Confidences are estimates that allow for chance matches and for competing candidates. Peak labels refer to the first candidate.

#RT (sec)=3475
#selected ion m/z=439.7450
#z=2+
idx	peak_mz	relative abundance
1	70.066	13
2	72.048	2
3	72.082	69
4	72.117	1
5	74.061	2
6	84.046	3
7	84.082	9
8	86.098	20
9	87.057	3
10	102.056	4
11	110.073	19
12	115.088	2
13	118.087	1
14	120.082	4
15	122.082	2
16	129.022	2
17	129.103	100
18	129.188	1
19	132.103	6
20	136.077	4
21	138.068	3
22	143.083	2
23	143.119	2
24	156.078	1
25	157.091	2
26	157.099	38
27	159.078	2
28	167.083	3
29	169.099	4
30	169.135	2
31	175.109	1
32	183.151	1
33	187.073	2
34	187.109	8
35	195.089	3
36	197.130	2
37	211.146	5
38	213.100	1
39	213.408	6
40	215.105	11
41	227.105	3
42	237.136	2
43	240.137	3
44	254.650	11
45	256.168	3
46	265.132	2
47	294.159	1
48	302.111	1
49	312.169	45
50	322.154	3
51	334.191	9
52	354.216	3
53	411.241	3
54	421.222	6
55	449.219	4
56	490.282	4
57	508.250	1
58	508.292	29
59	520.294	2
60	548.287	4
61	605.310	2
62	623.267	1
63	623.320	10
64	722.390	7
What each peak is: 129.103 a2, 72.082 imm V, 312.169 y3, 157.099 b2, 508.292 y5, 110.073 imm H, 70.066 imm P, 215.105 internal VD, 254.650 y5^2, 623.320 y6, 334.191 internal PVH, 187.109 internal VD-CO, 722.390 y7, 449.219 internal DPVH, 256.168 b3, 411.241 y4, 195.089 internal HG, 197.130 internal PV, 605.310 y6-H2O, 169.135 internal PV-CO, 237.136 internal VH, 118.087 y1, 294.159 y3-H2O, 175.109 y2
ID: GVVDPVHGV, 99%
Backbone bonds with an ion: 7 of 8 | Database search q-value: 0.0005 | Source protein: Epiplakin (EPPK1, P58107) | Location: 1364-1372 | Organism: Homo sapiens | Observed mass: 877.475 Da | Residues whose order the peaks leave open: G1-V2

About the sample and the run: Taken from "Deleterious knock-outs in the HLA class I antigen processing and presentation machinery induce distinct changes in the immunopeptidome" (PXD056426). The sample was obtained from Homo sapiens. The sample: strain: HAP1; material: cultured cells; extract: HLA class I immunopeptides (W6/32 immunoprecipitation). No enzymatic digestion preceded the measurement of these peptides. Spectra from Q Exactive HF, fragmentation method HCD.